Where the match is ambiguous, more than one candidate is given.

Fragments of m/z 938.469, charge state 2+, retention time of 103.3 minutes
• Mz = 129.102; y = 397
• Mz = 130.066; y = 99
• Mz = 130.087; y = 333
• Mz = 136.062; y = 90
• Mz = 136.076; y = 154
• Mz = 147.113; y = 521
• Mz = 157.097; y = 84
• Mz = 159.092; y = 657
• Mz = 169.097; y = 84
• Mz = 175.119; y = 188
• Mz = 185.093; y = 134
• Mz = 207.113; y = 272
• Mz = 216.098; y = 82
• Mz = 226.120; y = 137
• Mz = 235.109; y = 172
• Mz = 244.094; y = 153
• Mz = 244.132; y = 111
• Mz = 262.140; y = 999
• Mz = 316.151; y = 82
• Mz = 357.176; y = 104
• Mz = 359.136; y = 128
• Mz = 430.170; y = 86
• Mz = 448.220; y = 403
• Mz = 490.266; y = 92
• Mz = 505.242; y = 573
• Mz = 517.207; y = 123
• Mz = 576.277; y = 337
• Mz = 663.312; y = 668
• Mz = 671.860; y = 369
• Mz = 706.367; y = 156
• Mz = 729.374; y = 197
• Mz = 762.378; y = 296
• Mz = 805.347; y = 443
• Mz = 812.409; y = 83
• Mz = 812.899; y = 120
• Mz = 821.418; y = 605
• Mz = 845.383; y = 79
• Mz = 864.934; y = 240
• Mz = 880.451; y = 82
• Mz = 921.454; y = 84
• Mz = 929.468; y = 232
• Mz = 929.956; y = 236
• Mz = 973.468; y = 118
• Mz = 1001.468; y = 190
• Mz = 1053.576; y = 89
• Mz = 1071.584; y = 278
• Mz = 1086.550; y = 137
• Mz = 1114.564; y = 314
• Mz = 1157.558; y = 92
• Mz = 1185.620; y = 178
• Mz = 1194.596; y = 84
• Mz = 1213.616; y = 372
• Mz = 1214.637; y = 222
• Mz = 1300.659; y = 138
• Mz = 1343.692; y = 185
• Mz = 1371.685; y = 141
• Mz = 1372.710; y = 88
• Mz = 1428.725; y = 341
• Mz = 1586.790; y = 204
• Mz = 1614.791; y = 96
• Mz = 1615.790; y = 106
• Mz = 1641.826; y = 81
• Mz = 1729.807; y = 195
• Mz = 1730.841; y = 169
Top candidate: FSPSN(deam)RDPVIVSAGWDK
Probability correct: 90%
PTMs: deamidation on N5; Formula: C84H126N22O27; Cleavages seen: 13 of 16; Protein match: Small ribosomal subunit protein RACK1 (rack-1, Q21215); Protein positions: 162-178
Fragment annotation:
147.113  y1
262.140  y2
448.220  y3
505.242  y4
576.277  y5
663.312  y6
762.378  y7
1071.584  y10
671.860  y12(2+)
729.374  y13(2+)
1641.826  y15
821.418  y15(2+)
864.934  y16(2+)
235.109  b2
805.347  b7
1001.468  b9
1114.564  b10
1213.616  b11
1300.659  b12
1371.685  b13
1428.725  b14
1614.791  b15
1729.807  b16
129.102  y1-H2O
130.087  y1-NH3
244.132  y2-H2O
1053.576  y10-H2O
812.409  y15-H2O(2+)
812.899  y15-NH3(2+)
207.113  a2
973.468  a9
1185.620  a11
1343.692  a13
1586.790  a15
929.468  prec-H2O(2+)
929.956  prec-NH3(2+)
157.097  int. SP-CO
185.093  int. SP
216.098  int. SAG
359.136  int. GWD
430.170  int. AGWD
159.092  imm W
1615.790  b15 iso1

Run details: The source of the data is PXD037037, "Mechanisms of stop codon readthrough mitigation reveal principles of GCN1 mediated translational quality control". Organisms in this study: Caenorhabditis elegans and Homo sapiens. Proteins were proteolysed with trypsin. Measured on Q Exactive HF (HCD).